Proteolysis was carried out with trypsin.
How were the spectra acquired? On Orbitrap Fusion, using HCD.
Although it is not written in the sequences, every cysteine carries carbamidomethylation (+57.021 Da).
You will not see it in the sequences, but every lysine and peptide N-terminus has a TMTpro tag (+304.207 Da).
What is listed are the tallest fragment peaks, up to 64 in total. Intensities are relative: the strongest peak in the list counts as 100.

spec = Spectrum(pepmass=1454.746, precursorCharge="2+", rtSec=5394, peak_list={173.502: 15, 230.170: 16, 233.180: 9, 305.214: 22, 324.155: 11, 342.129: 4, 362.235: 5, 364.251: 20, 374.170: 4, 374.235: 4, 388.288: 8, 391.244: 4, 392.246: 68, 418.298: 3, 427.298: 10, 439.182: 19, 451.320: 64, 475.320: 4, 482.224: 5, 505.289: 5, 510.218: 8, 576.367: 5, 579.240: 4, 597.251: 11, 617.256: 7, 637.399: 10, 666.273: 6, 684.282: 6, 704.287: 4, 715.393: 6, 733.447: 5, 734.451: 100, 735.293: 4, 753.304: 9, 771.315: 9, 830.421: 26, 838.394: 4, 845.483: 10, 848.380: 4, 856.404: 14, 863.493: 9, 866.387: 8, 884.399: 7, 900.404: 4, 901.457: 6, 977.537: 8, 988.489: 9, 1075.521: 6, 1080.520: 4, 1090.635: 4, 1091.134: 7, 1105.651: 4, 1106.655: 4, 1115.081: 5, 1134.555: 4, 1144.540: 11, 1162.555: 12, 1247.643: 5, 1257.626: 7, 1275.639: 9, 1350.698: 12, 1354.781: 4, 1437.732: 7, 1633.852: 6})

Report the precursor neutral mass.
(m/z − 1.00728) × 2 = 2907.477 Da.

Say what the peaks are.
y1 +K 451.320, y2 +W 637.399, y3 +P 734.451, y4 +E 863.493, y5 +N 977.537, y8 +PFE 1350.698, y9 +S 1437.732, y11 +PV 1633.852, b1 +S 392.246, b4 +PPE 715.393, b5 +D 830.421, b6 +A 901.457, b7 +S 988.489, b8 +S 1075.521, b9 +S 1162.555, b10 +L 1275.639, y4-H2O 845.483, b9-H2O 1144.540, b10-H2O 1257.626, a1 364.251, a9 1134.555, a10 1247.643, int PPE 324.155, int PED 342.129, int PFE 374.170, int PPED 439.182, int PPEDA 510.218, int PPEDAS 597.251, int PFENE 617.256, cleaved tag 305.214

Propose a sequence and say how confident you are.
SPPEDASSSLPVSPFENEPWK
P(correct): 0.99

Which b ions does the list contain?
b1, b4, b5, b6, b7, b8, b9 and b10.